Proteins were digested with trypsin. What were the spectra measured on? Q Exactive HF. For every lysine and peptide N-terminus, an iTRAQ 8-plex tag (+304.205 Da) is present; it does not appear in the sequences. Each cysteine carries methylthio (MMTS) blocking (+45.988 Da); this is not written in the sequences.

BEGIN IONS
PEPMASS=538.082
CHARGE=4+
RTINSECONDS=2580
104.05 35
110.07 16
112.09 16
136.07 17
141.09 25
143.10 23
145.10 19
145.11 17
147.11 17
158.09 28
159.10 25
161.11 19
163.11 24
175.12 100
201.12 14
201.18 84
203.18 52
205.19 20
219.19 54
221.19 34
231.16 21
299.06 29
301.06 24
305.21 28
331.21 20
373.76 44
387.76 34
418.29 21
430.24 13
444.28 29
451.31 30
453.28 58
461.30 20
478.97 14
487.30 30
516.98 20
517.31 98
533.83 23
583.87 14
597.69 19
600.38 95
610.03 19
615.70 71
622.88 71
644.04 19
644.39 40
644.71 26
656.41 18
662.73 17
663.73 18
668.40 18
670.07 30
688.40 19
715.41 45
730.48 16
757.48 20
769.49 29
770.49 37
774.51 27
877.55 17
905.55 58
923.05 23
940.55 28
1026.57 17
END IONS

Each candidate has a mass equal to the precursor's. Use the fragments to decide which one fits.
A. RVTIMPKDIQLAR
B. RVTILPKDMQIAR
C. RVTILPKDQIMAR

A: RVTIMPKDIQLAR.

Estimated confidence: 99%
Assignments:
104.05,imm(M)
112.09,imm(R-NH3)
158.09,y1-NH3
175.12,y1
201.12,internal VT
231.16,b1++
305.21,intact tag
331.21,b3++
387.76,b4++
453.28,b5++
478.97,b7+++
487.30,y4
517.31,b8+++
533.83,parent-NH3++++
597.69,b10+++
600.38,y5
622.88,y8++
688.40,y9++
715.41,y6
757.48,b4-NH3
774.51,b4
877.55,a5
905.55,b5